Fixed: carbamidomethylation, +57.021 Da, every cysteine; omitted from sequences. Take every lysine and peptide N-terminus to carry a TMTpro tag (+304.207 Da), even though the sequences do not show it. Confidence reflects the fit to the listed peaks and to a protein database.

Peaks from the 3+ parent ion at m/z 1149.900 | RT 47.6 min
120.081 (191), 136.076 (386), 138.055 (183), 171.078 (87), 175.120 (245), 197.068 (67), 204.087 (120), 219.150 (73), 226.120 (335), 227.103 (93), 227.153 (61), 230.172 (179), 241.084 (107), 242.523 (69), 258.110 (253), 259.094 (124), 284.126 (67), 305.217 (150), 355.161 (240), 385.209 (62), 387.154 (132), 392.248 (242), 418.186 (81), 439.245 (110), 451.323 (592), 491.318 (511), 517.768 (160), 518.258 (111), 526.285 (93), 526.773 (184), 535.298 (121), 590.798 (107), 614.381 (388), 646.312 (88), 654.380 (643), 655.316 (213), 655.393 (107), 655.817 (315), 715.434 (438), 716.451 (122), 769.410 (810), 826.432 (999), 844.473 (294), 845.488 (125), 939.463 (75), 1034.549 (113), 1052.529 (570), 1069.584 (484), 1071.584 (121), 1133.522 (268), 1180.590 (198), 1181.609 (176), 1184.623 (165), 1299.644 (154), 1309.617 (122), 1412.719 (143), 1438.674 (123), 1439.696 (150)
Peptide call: SVYDGPEQEEYSTFVIDDPQETYK (near certain)
Molecular formula: C142[13C]14H229N29[15N]4O54
Monoisotopic mass: 3446.6539 Da
Matched intensity: 70%
Backbone bonds with an ion: 17 of 23
Organism: Mus musculus
Residues the ladder does not order: P6-E7, Y11-V15, P19-Q20
Ion assignments: 120.081 [immonium F], 136.076 [immonium Y], 226.120 [int(PQ)], 227.103 [int(PE)], 241.084 [int(EE-H2O)], 258.110 [int(EQ)], 259.094 [int(EE)], 284.126 [int(GPE)], 305.217 [intact tag], 355.161 [int(PEQ)], 387.154 [int(EQE)], 392.248 [b1], 451.323 [y1], 491.318 [b2], 535.298 [y6++], 614.381 [y2], 654.380 [b3], 715.434 [y3], 769.410 [b4], 826.432 [b5], 844.473 [y4], 1052.529 [b7], 1069.584 [y6], 1180.590 [b8], 1184.623 [y7], 1299.644 [y8], 1309.617 [b9], 1412.719 [y9], 1438.674 [b10]

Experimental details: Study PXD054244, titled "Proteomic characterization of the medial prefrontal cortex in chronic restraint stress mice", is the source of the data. The sample analysed here came from Mus musculus. Conditions of this sample: material: medial prefrontal cortex. Peptides were generated by digestion with trypsin. Acquisition instrument: Orbitrap Fusion Lumos.